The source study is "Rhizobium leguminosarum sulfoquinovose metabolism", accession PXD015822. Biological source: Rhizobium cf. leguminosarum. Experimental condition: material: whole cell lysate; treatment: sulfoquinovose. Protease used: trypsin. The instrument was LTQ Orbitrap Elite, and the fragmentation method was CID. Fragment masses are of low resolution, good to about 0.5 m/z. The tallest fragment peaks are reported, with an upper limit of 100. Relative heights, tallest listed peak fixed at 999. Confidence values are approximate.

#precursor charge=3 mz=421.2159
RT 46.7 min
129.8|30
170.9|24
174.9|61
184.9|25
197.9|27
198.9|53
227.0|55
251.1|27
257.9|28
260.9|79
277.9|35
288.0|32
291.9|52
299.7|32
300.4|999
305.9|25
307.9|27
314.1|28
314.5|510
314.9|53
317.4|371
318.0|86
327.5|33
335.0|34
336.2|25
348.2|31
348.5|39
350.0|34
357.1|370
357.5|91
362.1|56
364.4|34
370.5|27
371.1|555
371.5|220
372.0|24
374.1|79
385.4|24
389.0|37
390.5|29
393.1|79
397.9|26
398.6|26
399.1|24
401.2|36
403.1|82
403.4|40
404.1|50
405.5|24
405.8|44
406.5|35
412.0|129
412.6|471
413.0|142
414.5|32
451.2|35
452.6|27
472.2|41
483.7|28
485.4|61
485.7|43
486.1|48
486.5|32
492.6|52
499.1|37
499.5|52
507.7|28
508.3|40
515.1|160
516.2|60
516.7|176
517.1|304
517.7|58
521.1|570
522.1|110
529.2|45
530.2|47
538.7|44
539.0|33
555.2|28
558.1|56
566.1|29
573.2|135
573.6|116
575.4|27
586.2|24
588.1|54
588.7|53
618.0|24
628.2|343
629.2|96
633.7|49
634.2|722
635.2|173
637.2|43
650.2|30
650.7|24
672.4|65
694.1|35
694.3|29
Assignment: GRDWIINEMK (confidence 95%)
Mods: none; Intensity explained: 37%; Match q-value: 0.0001; Order taken from the database: G1-W4, N7-K10
Identified fragments:
314.5 → b5^2
317.4 → y5^2
371.1 → b6^2
515.1 → b4
516.2 → b4 13C
521.1 → y4
522.1 → y4 13C
628.2 → b5
629.2 → b5 13C
634.2 → y5
635.2 → y5 13C